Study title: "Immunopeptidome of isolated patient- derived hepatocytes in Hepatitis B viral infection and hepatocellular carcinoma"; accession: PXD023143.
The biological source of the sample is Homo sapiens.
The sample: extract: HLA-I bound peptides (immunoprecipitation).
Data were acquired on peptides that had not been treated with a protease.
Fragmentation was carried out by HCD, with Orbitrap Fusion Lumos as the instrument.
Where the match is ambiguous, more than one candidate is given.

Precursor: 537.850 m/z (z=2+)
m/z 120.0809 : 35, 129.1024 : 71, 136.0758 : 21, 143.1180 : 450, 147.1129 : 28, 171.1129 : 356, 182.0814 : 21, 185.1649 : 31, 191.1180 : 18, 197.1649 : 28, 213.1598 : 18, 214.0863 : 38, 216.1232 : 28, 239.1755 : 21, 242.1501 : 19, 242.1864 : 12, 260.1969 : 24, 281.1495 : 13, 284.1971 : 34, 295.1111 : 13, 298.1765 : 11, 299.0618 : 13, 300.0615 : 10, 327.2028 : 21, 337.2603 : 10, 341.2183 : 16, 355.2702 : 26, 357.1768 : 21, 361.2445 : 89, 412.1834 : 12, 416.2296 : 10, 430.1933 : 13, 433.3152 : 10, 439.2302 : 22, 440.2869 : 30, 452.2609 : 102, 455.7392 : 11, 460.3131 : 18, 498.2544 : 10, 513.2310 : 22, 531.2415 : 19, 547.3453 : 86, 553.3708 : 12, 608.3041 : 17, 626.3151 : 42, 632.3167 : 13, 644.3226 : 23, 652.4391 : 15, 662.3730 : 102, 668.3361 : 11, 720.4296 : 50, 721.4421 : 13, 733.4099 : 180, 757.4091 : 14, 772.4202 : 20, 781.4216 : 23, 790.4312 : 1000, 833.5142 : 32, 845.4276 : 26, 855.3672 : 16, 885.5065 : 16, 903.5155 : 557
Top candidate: KIIPTKIVY [0.90]
Modified residues: none
Chemical formula: C53H91N11O12
Bonds covered: 5 of 8
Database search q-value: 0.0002
Neutral mass: 1073.685 Da
Marked peaks:
m/z 120.0809 : 35 "?", 129.1024 : 71 "?", 136.0758 : 21 "imm(Y)", 143.1180 : 450 "?", 147.1129 : 28 "?", 171.1129 : 356 "?", 182.0814 : 21 "y1", 185.1649 : 31 "?", 191.1180 : 18 "?", 197.1649 : 28 "?", 213.1598 : 18 "?", 214.0863 : 38 "?", 216.1232 : 28 "?", 239.1755 : 21 "?", 242.1501 : 19 "?", 242.1864 : 12 "b2", 260.1969 : 24 "?", 281.1495 : 13 "y2", 284.1971 : 34 "?", 295.1111 : 13 "?", 298.1765 : 11 "?", 299.0618 : 13 "?", 300.0615 : 10 "?", 327.2028 : 21 "?", 337.2603 : 10 "b3-H2O", 341.2183 : 16 "?", 355.2702 : 26 "b3", 357.1768 : 21 "?", 361.2445 : 89 "?", 412.1834 : 12 "?", 416.2296 : 10 "?", 430.1933 : 13 "?", 433.3152 : 10 "?", 439.2302 : 22 "?", 440.2869 : 30 "?", 452.2609 : 102 "?", 455.7392 : 11 "?", 460.3131 : 18 "?", 498.2544 : 10 "?", 513.2310 : 22 "?", 531.2415 : 19 "?", 547.3453 : 86 "?", 553.3708 : 12 "b5", 608.3041 : 17 "?", 626.3151 : 42 "?", 632.3167 : 13 "?", 644.3226 : 23 "?", 652.4391 : 15 "?", 662.3730 : 102 "?", 668.3361 : 11 "?", 720.4296 : 50 "y6", 721.4421 : 13 "?", 733.4099 : 180 "?", 757.4091 : 14 "?", 772.4202 : 20 "?", 781.4216 : 23 "?", 790.4312 : 1000 "?", 833.5142 : 32 "y7", 845.4276 : 26 "?", 855.3672 : 16 "?", 885.5065 : 16 "?", 903.5155 : 557 "?"
Further peaks fit a co-eluting peptide: AVIGADSVTLK (2+), giving 147.11: y1, 171.11: b2, 260.20: y2, 284.20: b3, 341.22: b4, 361.24: y3, 460.31: y4, 547.35: y5, 662.37: y6, 733.41: y7, 790.43: y8, 903.52: y9